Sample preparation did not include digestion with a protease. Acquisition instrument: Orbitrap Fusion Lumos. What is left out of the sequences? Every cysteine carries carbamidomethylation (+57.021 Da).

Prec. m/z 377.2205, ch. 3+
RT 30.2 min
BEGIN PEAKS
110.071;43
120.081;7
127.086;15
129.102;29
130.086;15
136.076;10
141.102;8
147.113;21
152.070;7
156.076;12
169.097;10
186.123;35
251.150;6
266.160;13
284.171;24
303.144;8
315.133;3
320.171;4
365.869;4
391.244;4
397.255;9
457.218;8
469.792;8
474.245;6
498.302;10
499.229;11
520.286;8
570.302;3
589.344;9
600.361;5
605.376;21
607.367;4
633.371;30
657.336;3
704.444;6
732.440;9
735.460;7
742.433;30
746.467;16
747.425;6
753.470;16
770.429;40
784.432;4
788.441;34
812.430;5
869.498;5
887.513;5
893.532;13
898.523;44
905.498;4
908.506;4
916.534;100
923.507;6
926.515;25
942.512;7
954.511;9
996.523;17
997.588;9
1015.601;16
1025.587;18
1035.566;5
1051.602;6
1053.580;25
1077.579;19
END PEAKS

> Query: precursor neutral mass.
Result 1128.640 Da; calc: (m/z − 1.00728) × 3.

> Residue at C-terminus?
Lysine (K)

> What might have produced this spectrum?
NVYRVTIHK - 99%

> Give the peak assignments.
110.071 imm H
129.102 y1-H2O
130.086 y1-NH3
136.076 imm Y
147.113 y1
186.123 a2
266.160 y2-H2O
284.171 y2
397.255 y3
498.302 y4
520.286 YRVT internal
735.460 y6-H2O
753.470 y6
898.523 y7-H2O
916.534 y7
997.588 y8-H2O
1015.601 y8

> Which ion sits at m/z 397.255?
Peak at m/z 397.255, assigned y3: the last 3 residues (IHK), charge 1+.